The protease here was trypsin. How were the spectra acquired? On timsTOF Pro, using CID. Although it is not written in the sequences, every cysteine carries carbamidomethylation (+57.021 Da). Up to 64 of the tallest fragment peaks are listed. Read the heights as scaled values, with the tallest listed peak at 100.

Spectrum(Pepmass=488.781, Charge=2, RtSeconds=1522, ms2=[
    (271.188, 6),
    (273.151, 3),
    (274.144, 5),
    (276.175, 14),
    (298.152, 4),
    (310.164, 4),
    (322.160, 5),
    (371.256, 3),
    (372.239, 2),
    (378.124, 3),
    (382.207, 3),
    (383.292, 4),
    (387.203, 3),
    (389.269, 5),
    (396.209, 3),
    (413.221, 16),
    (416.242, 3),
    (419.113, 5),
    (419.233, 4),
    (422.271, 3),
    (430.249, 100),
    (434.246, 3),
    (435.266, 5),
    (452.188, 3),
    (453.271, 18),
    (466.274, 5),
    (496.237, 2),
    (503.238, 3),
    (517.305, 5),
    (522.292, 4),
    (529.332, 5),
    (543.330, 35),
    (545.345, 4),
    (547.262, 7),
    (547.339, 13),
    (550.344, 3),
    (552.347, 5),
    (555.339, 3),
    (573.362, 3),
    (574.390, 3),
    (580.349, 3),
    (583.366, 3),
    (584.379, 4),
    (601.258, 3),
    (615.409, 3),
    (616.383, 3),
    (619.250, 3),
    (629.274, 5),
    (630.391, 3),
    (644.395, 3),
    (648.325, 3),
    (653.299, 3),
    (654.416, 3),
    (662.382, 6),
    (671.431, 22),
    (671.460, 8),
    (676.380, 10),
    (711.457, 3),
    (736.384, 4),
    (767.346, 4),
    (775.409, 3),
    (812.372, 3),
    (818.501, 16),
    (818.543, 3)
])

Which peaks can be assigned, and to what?
430.25  y_4+
543.33  y_5+ +I
671.43  y_6+ +K
818.50  y_7+ +F
453.27  y_8++ +S
434.25  b_4+
413.22  y_4-NH3+
276.18  FK internal

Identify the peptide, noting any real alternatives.
1. ASFKIPSAR: 0.99

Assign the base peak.
The m/z 430.249 peak is y_4+, meaning the last 4 residues (PSAR), charge 1+.

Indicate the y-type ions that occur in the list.
y4, y5, y6, y7 and y8.

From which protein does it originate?
Histone H1.2 (At2g30620, P26569), residues 124 to 132; it is shared, with other genes numbering 2.

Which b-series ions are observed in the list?
b4.